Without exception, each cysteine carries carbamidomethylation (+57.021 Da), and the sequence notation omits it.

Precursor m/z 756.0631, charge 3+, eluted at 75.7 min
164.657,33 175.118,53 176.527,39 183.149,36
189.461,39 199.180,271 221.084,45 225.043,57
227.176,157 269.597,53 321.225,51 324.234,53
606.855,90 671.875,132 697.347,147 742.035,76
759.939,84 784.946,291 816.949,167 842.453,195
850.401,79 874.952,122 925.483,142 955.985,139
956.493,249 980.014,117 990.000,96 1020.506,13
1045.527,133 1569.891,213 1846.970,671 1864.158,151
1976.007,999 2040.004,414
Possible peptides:
- LLEYDNIEGM(ox)VLLSELSRR (60%)
Measured neutral mass: 2265.167 Da
Annotated peaks:
mz,ion
175.118,y1 +R
955.985,y16(2+)
2040.004,y17 +E
1020.506,y17(2+)
227.176,b2 +LL
1846.970,y16-CH4SO
1976.007,y17-CH4SO
199.180,a2
956.493,y16(2+) 13C

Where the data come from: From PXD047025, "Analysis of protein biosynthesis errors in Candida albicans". The sample derives from Candida albicans. Proteins were digested with trypsin. The mass spectrometer used for acquisition was Q Exactive.